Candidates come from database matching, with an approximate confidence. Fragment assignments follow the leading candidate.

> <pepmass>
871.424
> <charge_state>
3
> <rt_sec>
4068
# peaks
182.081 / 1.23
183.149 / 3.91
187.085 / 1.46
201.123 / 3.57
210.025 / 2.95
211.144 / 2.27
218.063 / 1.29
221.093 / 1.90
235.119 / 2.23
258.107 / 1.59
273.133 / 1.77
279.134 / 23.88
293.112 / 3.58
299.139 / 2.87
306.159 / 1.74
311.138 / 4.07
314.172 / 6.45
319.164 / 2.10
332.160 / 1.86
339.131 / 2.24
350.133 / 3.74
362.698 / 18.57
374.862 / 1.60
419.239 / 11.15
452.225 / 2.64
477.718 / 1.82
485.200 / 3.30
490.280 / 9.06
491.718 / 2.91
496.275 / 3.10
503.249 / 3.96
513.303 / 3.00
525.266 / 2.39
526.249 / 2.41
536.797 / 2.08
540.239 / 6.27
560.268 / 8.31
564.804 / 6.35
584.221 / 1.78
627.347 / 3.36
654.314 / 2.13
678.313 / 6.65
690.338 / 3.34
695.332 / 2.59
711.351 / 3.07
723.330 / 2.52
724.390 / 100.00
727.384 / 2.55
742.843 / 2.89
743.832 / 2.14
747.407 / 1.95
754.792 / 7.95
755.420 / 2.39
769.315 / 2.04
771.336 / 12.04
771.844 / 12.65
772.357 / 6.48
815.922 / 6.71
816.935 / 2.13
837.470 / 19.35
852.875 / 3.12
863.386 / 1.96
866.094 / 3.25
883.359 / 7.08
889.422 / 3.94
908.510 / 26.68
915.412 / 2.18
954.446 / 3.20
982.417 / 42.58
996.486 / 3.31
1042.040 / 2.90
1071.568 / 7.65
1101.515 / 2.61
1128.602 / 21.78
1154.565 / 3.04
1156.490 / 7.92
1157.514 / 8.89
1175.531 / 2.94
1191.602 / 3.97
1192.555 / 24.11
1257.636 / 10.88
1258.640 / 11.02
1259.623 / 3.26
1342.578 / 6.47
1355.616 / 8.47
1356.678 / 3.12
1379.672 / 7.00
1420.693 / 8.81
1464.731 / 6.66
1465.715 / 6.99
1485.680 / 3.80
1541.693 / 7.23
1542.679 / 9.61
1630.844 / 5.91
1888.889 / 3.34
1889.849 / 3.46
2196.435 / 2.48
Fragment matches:
ion	m/z
y2	306.159
y3	419.239
y4	490.280
y5	627.347
y5(2+)	314.172
y6	724.390
y6(2+)	362.698
y7	837.470
y8	908.510
y9	1071.568
y10	1128.602
y10(2+)	564.804
y11	1257.636
y12	1420.693
y14	1630.844
y14(2+)	815.922
b8	769.315
b9	883.359
b10	982.417
b10(2+)	491.718
b11(2+)	540.239
b12	1192.555
b13	1355.616
b13(2+)	678.313
b14(2+)	742.843
b15	1541.693
b15(2+)	771.336
b16(2+)	852.875
b18	1888.889
b12-NH3	1175.531
internal-PI-CO	183.149
internal-VT	201.123
internal-PI	211.144
internal-GY	221.093
internal-PH	235.119
internal-YE	293.112
internal-YEG	350.133
internal-VTHN	452.225
internal-PIYE	503.249
internal-PIYEG	560.268
internal-PIYEGY	723.330
b15(2+)+i	771.844
y11+i	1258.640
Proposed peptide: DSGDGVTHNVPIYEGYALPHAIMR - 99%
Modifications: none; Explained intensity: 69%; Bonds covered: 15 of 23; Precursor neutral mass: 2611.250 Da; Termini: one end was not made by the enzyme; Residues the ladder does not order: D1-H8, M23-R24

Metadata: Species sampled: Homo sapiens. The proteins were cleaved with trypsin. Mass spectrometer Q Exactive HF, fragmentation HCD.